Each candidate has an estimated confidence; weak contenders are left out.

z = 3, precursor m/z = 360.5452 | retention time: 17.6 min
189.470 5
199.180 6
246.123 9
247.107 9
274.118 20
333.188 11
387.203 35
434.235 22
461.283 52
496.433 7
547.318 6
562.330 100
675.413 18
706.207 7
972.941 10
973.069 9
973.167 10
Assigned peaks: 461.283 y(4)+ | 562.330 y(5)+ +T | 675.413 y(6)+ +I | 274.118 b(2)-H2O+ | 387.203 b(3)-H2O+
Best match: QYIITGTRK, probability 90%
Chemical formula: C48H82N14O14; Intensity explained: 67%; Bonds covered: 3 of 8; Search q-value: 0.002; Precursor neutral mass: 1078.614 Da; Residues whose order the peaks leave open: Q1-I3, G6-K9

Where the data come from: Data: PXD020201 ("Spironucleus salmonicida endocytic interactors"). Organism of origin: Spironucleus salmonicida. Conditions of this sample: extract: native anti-HA co-immunoprecipitation eluate. Proteins were digested with trypsin. Measured on Orbitrap Fusion Lumos.